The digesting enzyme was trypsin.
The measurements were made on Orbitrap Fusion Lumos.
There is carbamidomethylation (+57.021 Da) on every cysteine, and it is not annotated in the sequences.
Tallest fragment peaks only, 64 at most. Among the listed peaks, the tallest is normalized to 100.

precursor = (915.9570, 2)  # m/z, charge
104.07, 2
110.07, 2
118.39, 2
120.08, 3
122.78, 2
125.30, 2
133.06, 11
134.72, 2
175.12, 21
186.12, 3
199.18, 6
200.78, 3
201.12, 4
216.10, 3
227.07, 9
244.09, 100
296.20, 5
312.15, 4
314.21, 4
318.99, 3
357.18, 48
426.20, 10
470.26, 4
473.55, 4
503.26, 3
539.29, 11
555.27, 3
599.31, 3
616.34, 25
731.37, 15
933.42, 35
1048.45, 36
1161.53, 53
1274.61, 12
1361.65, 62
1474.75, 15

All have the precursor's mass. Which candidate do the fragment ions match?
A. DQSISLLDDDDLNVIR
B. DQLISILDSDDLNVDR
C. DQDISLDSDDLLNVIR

B.

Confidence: very strong
Interpreted peaks: {"244.09": "b2", "1361.65": "y12", "1161.53": "y10", "357.18": "b3", "1048.45": "y9", "933.42": "y8", "616.34": "y5", "175.12": "y1", "731.37": "y6", "1274.61": "y11", "539.29": "b5-H2O", "227.07": "b2-NH3", "296.20": "int(LIS-H2O)", "470.26": "b4", "314.21": "int(LIS)", "201.12": "int(IS)", "599.31": "y5-NH3", "216.10": "a2"}